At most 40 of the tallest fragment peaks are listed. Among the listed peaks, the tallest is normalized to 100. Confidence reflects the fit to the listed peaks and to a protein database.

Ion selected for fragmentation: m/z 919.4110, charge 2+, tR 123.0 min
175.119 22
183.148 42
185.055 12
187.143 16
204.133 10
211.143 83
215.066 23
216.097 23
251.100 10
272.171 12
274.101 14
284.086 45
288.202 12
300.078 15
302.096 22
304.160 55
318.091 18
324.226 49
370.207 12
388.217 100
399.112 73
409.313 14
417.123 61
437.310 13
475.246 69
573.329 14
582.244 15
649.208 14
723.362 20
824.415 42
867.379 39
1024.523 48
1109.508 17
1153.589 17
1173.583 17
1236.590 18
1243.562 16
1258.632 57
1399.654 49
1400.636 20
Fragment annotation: 204.133 = y(2) | 388.217 = y(4) | 475.246 = y(5) | 723.362 = y(7) | 824.415 = y(8) | 1024.523 = y(10) | 1258.632 = y(12) | 215.066 = b(2) | 302.096 = b(3) | 417.123 = b(4) | 370.207 = y(4)-H2O | 1153.589 = y(11)-H2O | 284.086 = b(3)-H2O | 399.112 = b(4)-H2O | 649.208 = b(6)-H2O | 274.101 = a(3) | 251.100 = YS internal | 318.091 = DSD internal
Match: (+42.01)-GDSDYSFSLTTFSPSGK
Estimated confidence: very strong, 99%
Lower-ranked matches: none close
Mass error: +1.1 ppm | Share of listed intensity explained: 53% | Cleavages seen: 10 of 16 | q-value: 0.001

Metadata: Cleavage enzyme: trypsin. Acquisition instrument: Q Exactive.